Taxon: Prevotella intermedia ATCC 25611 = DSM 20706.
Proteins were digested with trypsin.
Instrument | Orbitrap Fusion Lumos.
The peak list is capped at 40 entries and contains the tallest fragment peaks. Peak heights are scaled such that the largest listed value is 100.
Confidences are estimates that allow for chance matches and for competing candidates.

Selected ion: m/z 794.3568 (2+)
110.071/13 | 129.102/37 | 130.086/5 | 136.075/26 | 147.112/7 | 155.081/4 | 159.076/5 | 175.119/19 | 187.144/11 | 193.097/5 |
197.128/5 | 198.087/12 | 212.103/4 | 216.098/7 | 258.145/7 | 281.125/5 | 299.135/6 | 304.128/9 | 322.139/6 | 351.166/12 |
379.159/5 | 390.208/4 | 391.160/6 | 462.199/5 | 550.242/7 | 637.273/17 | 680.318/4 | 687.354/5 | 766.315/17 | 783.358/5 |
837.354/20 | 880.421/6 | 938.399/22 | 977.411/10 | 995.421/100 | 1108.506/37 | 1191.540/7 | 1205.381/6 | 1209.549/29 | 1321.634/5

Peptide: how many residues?
Number of residues: 16.

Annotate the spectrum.
175.119  y1+ +R
390.208  y4+ +TGG
550.242  y5+ +C[+57.0215]
637.273  y6+ +S
766.315  y7+ +E
837.354  y8+ +A
938.399  y9+ +T
995.421  y10+ +G
1108.506  y11+ +L
1209.549  y12+ +T
159.076  b2+ +AS
216.098  b3+ +G
379.159  b4+ +Y
977.411  y10-H2O+
1191.540  y12-H2O+
198.087  b3-H2O+
462.199  b5-H2O+
351.166  a4+
304.128  int. GYT-H2O
322.139  int. GYT
136.075  Imm-Y

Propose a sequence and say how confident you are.
ASGYTLGTAESC[+57.0215]TGGR
How sure: 99%

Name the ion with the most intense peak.
For m/z 995.421, the assignment is y10+: the last 10 residues (GTAESCTGGR), charge 1+.

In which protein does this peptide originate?
Competence protein (CTM58_10370, A0A2M8TQD9), residues 18 to 33; number of other genes with the same peptide: 10.

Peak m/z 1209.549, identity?
For m/z 1209.549, the assignment is y12+: the last 12 residues (TLGTAESCTGGR), charge 1+.

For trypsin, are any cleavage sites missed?
Count: 0.